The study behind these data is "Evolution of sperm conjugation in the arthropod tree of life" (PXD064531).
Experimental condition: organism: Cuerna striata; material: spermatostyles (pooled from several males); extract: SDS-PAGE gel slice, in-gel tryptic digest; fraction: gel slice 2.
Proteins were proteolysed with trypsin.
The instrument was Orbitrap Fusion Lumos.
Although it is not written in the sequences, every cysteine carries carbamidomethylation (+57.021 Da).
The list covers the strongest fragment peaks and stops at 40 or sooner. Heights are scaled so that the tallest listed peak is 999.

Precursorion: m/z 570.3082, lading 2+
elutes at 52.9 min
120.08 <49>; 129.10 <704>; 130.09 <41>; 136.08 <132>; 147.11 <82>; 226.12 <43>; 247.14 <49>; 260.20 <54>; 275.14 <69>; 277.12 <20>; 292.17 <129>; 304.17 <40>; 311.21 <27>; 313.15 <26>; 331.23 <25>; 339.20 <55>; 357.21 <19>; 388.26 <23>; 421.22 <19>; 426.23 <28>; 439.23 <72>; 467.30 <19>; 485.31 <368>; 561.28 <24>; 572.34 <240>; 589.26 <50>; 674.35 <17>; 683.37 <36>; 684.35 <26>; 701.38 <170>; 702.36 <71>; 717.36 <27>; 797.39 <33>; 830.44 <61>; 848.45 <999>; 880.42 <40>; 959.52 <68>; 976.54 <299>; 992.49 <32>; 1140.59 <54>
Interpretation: YKFESPGALK - almost certain
Formula: C54H82N12O15
Calculated monoisotopic mass: 1138.6023 Da
Precursor mass error: -0.4 ppm
Share of listed intensity explained: 88%
Bond coverage: 9 of 9
Observed mass: 1138.602 Da
Peak annotations:
- y8, 848.45
- y1-H2O, 129.10
- y5, 485.31
- y9, 976.54
- y6, 572.34
- y7, 701.38
- imm Y, 136.08
- b2, 292.17
- y1, 147.11
- b3, 439.23
- b2-NH3, 275.14
- y9-NH3, 959.52
- y8-H2O, 830.44
- int. PGAL, 339.20
- y2, 260.20
- imm F, 120.08
- int. PGA, 226.12
- y1-NH3, 130.09
- b8, 880.42
- y7-H2O, 683.37
- int. SPGA, 313.15
- y3, 331.23
- y4, 388.26
- int. FE, 277.12
- b3-H2O, 421.22